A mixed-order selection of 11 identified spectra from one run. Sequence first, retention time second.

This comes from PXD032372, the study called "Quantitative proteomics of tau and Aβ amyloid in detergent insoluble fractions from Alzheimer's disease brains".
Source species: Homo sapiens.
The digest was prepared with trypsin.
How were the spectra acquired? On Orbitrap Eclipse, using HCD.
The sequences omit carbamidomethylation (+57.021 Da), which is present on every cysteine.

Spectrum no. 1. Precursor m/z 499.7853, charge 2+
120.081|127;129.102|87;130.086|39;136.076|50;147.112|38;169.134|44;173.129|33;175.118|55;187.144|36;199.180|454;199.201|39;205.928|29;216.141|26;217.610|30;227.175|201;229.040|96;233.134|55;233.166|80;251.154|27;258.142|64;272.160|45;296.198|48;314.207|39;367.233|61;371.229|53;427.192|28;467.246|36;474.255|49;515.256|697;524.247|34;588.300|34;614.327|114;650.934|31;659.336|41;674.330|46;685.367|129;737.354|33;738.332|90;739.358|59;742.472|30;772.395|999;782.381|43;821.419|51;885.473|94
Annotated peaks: 175.12 [y1 +R], 515.26 [y5], 614.33 [y6 +V], 685.37 [y7 +A], 772.40 [y8 +S], 885.47 [y9 +L], 227.18 [b2 +LL], 314.21 [b3 +S], 296.20 [b3-18], 367.23 [b4-18], 199.18 [a2], 272.16 [internal LSA], 371.23 [internal LSAV]
ID: LLSAVPGGER, 0.99
Elution time: 43.0 minutes

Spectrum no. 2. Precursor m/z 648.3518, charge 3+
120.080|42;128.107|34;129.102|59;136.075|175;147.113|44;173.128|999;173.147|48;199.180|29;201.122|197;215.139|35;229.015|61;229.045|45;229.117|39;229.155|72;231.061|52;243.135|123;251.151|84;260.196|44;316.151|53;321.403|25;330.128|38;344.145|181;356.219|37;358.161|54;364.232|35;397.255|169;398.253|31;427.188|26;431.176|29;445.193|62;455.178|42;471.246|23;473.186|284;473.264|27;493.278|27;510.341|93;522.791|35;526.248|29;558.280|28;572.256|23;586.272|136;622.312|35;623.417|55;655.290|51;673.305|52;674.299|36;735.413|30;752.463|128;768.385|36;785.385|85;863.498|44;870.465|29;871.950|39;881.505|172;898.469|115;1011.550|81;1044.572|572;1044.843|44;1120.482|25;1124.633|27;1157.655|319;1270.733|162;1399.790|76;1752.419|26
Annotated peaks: 147.11 [y1 +K], 260.20 [y2 +I], 397.26 [y3 +H], 510.34 [y4 +L], 623.42 [y5 +L], 752.46 [y6 +E], 881.51 [y7 +E], 1044.57 [y8 +Y], 522.79 [y8^2], 1157.66 [y9 +I], 1270.73 [y10 +I], 1399.79 [y11 +E], 871.95 [y14^2 +DDL], 201.12 [b2 +TV], 316.15 [b3 +D], 431.18 [b4 +D], 673.31 [b6 +LE], 129.10 [y1-18], 863.50 [y7-18], 526.25 [b5-18], 655.29 [b6-18], 768.39 [b7-18], 173.13 [a2], 215.14 [internal LE-28], 229.12 [internal DL], 231.06 [internal DD], 243.14 [internal LE], 251.15 [internal LH], 330.13 [internal VDD], 344.15 [internal DDL], 356.22 [internal LEI], 358.16 [internal DLE], 364.23 [internal LLH], 471.25 [internal DLEI], 473.19 [internal DDLE], 493.28 [internal ELLH], 136.08 [immonium Y]
ID: TVDDLEIIYEELLHIK, 0.99
Elution time: 106.9 minutes

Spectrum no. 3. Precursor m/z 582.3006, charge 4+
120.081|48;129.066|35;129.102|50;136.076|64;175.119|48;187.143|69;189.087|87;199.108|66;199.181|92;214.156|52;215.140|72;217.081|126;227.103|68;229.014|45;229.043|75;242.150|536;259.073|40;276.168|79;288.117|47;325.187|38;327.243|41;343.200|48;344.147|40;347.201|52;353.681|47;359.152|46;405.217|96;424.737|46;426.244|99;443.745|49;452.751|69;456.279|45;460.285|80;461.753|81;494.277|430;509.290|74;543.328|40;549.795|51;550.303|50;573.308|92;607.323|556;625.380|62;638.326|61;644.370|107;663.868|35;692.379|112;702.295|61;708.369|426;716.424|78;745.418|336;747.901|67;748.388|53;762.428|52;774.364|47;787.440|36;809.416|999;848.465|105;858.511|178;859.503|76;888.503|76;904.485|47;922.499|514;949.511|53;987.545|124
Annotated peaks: 175.12 [y1 +R], 426.24 [y4 +PGP], 625.38 [y6 +AK], 762.43 [y7 +H], 987.55 [y9 +PQ], 494.28 [y9^2], 607.32 [y11^2 +PE], 405.22 [y11^3], 663.87 [y12^2 +L], 692.38 [y13^2 +G], 217.08 [b2 +SE], 288.12 [b3 +A], 359.15 [b4 +A], 702.30 [b7 +LDD], 745.42 [y7-17], 549.80 [y10-18^2], 747.90 [y14-17^2], 189.09 [a2], 344.15 [internal LDD]
ID: SEAALDDLQGLPEPQHAKPGPR, 0.99
Apparently also in the isolation window: GAILTTM[+15.9949]LATR (2+), giving 129.07 [b2], 242.15 [b3], 276.17 [y2], 347.20 [y3], 456.28 [b5], 460.29 [y4], 708.37 [y6], 809.42 [y7], 922.50 [y8]
Elution time: 56.5 minutes

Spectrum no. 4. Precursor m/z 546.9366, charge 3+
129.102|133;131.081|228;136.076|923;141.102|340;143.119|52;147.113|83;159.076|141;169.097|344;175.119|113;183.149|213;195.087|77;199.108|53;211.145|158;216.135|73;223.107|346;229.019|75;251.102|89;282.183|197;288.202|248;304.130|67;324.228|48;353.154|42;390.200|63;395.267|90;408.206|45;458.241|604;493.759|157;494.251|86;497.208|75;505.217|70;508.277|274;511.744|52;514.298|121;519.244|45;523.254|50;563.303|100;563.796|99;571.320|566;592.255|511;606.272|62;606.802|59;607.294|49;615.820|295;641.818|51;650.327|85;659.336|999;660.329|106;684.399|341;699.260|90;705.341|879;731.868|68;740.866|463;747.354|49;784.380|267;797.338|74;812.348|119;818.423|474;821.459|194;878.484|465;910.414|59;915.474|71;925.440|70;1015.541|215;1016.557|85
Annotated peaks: 175.12 [y1 +R], 288.20 [y2 +L], 514.30 [y4 +PE], 571.32 [y5 +G], 684.40 [y6 +L], 821.46 [y7 +H], 878.48 [y8 +G], 1015.54 [y9 +H], 508.28 [y9^2], 615.82 [y11^2 +SQ], 659.34 [y12^2 +S], 740.87 [y13^2 +Y], 494.25 [y13^3], 784.38 [y14^2 +S], 523.25 [y14^3], 159.08 [b2 +AS], 563.30 [y10-18^2], 563.80 [y10-17^2], 650.33 [y12-18^2], 731.87 [y13-18^2], 304.13 [b3-18], 131.08 [a2], 195.09 [internal HG], 223.11 [internal SY-28], 251.10 [internal SY], 353.15 [internal SQH], 136.08 [immonium Y]
ID: ASYSSQHGHLGPELR, 0.99
Elution time: 29.1 minutes

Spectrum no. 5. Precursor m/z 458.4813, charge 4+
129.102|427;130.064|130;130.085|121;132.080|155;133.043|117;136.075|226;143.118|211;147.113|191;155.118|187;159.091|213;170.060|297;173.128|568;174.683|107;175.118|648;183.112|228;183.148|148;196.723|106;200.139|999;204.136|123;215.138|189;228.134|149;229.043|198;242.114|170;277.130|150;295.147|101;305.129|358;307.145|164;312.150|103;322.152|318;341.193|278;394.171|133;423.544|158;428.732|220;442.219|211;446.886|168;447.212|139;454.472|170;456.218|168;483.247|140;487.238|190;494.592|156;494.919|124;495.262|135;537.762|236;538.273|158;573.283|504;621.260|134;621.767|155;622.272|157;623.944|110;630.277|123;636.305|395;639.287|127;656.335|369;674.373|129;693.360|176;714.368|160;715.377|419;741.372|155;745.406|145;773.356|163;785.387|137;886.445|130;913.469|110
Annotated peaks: 147.11 [y1 +K], 204.14 [y2 +G], 341.19 [y3 +H], 456.22 [y4 +D], 656.34 [y6 +SI], 785.39 [y7 +E], 636.31 [y11^2], 741.37 [y13^2 +PL], 494.59 [y13^3], 129.10 [y1-18], 130.09 [y1-17], 322.15 [a2], 136.08 [immonium Y], 159.09 [immonium W]
ID: WYPLKEQTESIDHGK, 0.99
Elution time: 45.0 minutes

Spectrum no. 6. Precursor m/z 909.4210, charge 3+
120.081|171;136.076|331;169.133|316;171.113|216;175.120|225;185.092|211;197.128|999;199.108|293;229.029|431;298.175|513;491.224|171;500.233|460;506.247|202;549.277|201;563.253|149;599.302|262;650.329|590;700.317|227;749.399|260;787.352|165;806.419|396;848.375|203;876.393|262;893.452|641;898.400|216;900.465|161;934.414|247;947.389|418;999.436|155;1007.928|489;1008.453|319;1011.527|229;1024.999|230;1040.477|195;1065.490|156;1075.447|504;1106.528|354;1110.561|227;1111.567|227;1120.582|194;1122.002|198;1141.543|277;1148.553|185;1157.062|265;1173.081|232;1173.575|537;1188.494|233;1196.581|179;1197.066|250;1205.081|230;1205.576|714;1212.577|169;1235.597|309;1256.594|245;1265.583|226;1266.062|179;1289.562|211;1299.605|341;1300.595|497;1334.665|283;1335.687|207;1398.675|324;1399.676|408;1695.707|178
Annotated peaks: 175.12 [y1 +R], 563.25 [y4 +ECV], 700.32 [y5 +H], 787.35 [y6 +S], 947.39 [y7 +C], 1075.45 [y8 +Q], 1289.56 [y10 +TL], 1695.71 [y13 +YNE], 848.38 [y13^2], 934.41 [y15^2 +TA], 1007.93 [y16^2 +F], 1122.00 [y18^2 +DI], 1265.58 [y21^2 +SSL], 197.13 [b2 +VP], 599.30 [b6], 999.44 [y16-17^2], 169.13 [a2], 500.23 [internal PSSLD], 120.08 [immonium F], 136.08 [immonium Y]
ID: VPSSLDIFTAYNETLQCSHECVR, 0.99
Apparently also in the isolation window: LTTPTYGDLNHLVSATM[+15.9949]SGVTTCLR (3+), giving 650.33 [y5], 749.40 [y6], 806.42 [y7], 893.45 [y8], 1212.58 [y11], 1299.61 [y12], 1398.68 [y13]
Elution time: 91.3 minutes

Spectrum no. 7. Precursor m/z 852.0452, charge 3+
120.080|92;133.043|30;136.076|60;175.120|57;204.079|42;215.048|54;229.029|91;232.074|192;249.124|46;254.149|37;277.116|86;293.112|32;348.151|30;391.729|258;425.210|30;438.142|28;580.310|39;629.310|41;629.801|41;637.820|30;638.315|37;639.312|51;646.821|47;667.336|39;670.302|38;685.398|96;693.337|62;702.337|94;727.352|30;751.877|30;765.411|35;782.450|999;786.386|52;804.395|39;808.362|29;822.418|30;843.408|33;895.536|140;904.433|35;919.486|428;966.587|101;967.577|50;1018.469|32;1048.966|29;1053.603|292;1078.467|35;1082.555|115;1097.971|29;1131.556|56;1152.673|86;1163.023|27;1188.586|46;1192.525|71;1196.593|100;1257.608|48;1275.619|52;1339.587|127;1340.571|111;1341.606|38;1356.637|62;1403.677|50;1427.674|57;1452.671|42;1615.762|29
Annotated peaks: 175.12 [y1 +R], 425.21 [y3 +YS], 667.34 [y5 +EL], 804.40 [y6 +H], 1078.47 [y8 +NC], 1192.53 [y9 +N], 1339.59 [y10 +F], 670.30 [y10^2], 1452.67 [y11 +I], 1615.76 [y12 +Y], 808.36 [y12^2], 232.07 [b2 +AC], 786.39 [y6-18], 204.08 [a2], 120.08 [immonium F], 133.04 [immonium C(cam)], 136.08 [immonium Y]
ID: ACLNSTYEYIFNNCHELYSR, 0.99
Apparently also in the isolation window: FSLYQHQGGLGSQVSALPPNSLVR (3+), giving 639.31 [b5], 685.40 [y6], 782.45 [y7], 895.54 [y8], 904.43 [b7], 1018.47 [b9], 1053.60 [y10], 1131.56 [b10], 1152.67 [y11], 1188.59 [b11], 1275.62 [b12], 1403.68 [b13]
Elution time: 82.7 minutes

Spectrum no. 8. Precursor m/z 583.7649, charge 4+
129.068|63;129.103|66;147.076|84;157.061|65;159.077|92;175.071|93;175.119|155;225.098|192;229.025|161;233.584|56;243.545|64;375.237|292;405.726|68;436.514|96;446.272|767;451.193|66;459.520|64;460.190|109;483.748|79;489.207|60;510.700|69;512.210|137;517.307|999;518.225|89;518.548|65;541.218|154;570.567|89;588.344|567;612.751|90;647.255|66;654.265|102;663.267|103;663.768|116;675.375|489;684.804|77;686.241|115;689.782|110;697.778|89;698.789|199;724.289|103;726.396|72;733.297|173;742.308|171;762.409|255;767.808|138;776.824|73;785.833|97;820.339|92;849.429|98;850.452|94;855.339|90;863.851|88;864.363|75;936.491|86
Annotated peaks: 175.12 [y1 +R], 375.24 [y3 +TV], 446.27 [y4 +A], 517.31 [y5 +A], 588.34 [y6 +A], 675.38 [y7 +S], 762.41 [y8 +S], 849.43 [y9 +S], 936.49 [y10 +S], 225.10 [b2 +HS], 686.24 [b7], 451.19 [b9^2 +SK], 612.75 [b12^2 +HDA], 663.27 [b13^2 +T], 698.79 [b14^2 +A], 742.31 [b15^2 +S], 785.83 [b16^2 +S], 233.58 [b5-18^2], 510.70 [b10-18^2], 654.27 [b13-18^2], 689.78 [b14-18^2], 733.30 [b15-18^2], 776.82 [b16-18^2], 820.34 [b17-18^2], 863.85 [b18-18^2], 147.08 [internal SS-28], 157.06 [internal SS-18], 159.08 [internal AS], 175.07 [internal SS], 663.77 [b13^2 isotope]
ID: HSDSGSDSKHDATASSSSAAATVR, 0.99
Elution time: 18.7 minutes

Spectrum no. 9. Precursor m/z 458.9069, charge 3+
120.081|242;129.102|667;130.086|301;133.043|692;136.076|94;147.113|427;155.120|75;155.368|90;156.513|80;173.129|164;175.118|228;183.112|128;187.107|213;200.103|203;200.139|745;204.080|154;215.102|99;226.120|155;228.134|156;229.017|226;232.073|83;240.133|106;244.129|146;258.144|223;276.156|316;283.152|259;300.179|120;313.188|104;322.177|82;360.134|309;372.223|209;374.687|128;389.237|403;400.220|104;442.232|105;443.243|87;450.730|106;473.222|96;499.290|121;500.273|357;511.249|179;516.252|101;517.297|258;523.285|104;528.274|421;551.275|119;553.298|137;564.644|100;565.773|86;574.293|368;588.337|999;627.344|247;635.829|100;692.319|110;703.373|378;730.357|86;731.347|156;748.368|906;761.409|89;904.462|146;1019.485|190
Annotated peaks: 147.11 [y1 +K], 276.16 [y2 +E], 389.24 [y3 +I], 517.30 [y4 +Q], 588.34 [y5 +A], 748.37 [y6 +C], 374.69 [y6^2], 904.46 [y8 +GV], 1019.49 [y9 +D], 574.29 [y10^2 +K], 228.13 [b2 +NI], 528.27 [b5 +KDG], 627.34 [b6 +V], 129.10 [y1-18], 130.09 [y1-17], 258.14 [y2-18], 499.29 [y4-18], 500.27 [y4-17], 730.36 [y6-18], 731.35 [y6-17], 565.77 [y10-17^2], 511.25 [b5-17], 200.14 [a2], 200.10 [internal AQ], 204.08 [internal CA-28], 232.07 [internal CA], 244.13 [internal KD], 313.19 [internal AQI], 360.13 [internal CAQ], 400.22 [internal KDGV], 442.23 [internal AQIE], 473.22 [internal CAQI], 133.04 [immonium C(cam)]
ID: NIKDGVCAQIEK, 0.99
Elution time: 35.0 minutes

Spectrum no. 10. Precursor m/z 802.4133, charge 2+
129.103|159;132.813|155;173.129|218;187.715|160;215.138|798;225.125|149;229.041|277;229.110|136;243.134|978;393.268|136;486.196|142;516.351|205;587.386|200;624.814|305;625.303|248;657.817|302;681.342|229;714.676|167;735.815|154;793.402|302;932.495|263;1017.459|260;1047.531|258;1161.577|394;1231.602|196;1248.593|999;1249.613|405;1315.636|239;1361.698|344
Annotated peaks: 516.35 [y5], 587.39 [y6 +A], 932.50 [y9 +ESE], 1047.53 [y10 +D], 1161.58 [y11 +N], 1248.59 [y12 +S], 624.81 [y12^2], 1361.70 [y13 +L], 681.34 [y13^2], 243.13 [b2 +EL], 129.10 [y1-18], 1231.60 [y12-17], 225.13 [b2-18], 215.14 [a2], 793.40 [p-18^2]
ID: ELLSNDESEAAGLKK, 0.99
Elution time: 43.2 minutes

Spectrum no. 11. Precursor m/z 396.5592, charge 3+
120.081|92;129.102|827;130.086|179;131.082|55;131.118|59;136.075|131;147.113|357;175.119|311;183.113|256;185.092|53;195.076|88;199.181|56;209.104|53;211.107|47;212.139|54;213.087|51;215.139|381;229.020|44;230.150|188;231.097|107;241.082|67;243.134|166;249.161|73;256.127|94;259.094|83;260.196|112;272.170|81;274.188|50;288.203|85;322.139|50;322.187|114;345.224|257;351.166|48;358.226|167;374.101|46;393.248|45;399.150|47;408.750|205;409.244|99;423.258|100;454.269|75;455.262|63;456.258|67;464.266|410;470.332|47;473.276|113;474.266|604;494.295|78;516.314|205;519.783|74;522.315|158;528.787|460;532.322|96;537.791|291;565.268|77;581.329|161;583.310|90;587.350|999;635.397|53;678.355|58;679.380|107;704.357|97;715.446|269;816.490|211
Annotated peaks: 175.12 [y1 +R], 274.19 [y2 +V], 345.22 [y3 +A], 474.27 [y4 +E], 587.35 [y5 +L], 715.45 [y6 +K], 358.23 [y6^2], 816.49 [y7 +T], 408.75 [y7^2], 473.28 [y8^2 +E], 537.79 [y9^2 +E], 243.13 [b2 +LE], 456.26 [y4-18], 464.27 [y8-18^2], 528.79 [y9-18^2], 583.31 [b5-18], 215.14 [a2], 212.14 [internal TK-18], 213.09 [internal ET-18], 230.15 [internal TK], 231.10 [internal ET], 241.08 [internal EE-18], 259.09 [internal EE]
ID: LEETKLEAVR, 0.99
Elution time: 34.0 minutes